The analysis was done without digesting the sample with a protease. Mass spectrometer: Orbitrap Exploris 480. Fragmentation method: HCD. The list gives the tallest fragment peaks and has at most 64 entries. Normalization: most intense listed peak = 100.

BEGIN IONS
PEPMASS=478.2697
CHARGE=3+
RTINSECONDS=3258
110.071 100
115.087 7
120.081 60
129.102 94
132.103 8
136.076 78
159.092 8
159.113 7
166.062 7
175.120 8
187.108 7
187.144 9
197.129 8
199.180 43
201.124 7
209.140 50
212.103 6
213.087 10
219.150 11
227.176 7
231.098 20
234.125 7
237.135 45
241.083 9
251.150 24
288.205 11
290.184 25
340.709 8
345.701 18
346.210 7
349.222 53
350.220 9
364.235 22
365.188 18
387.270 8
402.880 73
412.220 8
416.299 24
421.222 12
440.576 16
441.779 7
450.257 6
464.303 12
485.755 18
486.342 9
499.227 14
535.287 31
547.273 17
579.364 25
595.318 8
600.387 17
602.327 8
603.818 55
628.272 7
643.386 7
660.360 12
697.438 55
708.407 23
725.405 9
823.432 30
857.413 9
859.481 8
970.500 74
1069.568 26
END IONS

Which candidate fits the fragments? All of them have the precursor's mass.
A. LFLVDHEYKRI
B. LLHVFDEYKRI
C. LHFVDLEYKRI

Candidate B. Matched b and y ions per candidate: 8 for A, 17 for B and 9 for C.

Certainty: almost certain, 99%
Matched peaks: immonium H at 110.071, immonium F at 120.081, y1 at 132.103, immonium Y at 136.076, a2 at 199.180, int. HV-CO at 209.140, b2 at 227.176, int. HV at 237.135, int. LH at 251.150, y2 at 288.205, y4++ at 290.184, y5-H2O++ at 345.701, int. LHV at 350.220, b3 at 364.235, y9+++ at 402.880, y6++ at 412.220, y3 at 416.299, y10+++ at 440.576, y7++ at 485.755, y8++ at 535.287, y4 at 579.364, y9++ at 603.818, y10++ at 660.360, y5 at 708.407, b6 at 725.405, y6 at 823.432, y7 at 970.500, y8 at 1069.568